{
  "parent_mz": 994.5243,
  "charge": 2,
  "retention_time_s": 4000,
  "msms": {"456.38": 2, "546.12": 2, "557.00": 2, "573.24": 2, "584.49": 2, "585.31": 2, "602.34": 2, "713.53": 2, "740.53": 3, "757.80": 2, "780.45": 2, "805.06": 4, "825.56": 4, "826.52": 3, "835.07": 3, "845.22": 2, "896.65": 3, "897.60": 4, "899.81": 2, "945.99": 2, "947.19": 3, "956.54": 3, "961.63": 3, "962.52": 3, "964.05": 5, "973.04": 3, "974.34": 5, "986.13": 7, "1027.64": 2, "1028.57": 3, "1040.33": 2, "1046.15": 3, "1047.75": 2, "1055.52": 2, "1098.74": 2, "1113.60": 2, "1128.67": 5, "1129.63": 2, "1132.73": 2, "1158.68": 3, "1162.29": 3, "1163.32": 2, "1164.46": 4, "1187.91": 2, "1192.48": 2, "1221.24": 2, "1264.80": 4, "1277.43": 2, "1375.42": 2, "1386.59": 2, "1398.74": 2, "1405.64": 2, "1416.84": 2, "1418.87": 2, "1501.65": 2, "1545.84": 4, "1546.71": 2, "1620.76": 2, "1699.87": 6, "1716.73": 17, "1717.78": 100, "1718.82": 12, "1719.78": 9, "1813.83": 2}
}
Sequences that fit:
1. [+229.1629]-LLQQLAMTGTEEGDPR, 99%
PTMs: a TMT 6/10/11-plex tag on the N-terminus; Explained intensity: 16%; Cleavages seen: 7 of 15; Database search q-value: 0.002; Taxon: Mus musculus; Neutral mass: 1987.034 Da; Stretches of unproven order: L1-L2, Q3-L5, G9-E11, E12-D14, P15-R16
Explained peaks: 456.38 b2 | 573.24 y5 | 825.56 b5 | 896.65 b6 | 961.63 y9 | 1027.64 b7 | 1128.67 b8 | 1129.63 b8 isotope | 1386.59 y13-H2O | 1699.87 b14-NH3 | 1716.73 b14

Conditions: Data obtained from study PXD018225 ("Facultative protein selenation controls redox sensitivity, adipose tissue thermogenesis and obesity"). The sample was obtained from Mus musculus. Proteolysis: trypsin. Fragmentation: CID; instrument: LTQ Orbitrap Velos. Fragments were measured at unit resolution, so match them within 0.5 m/z.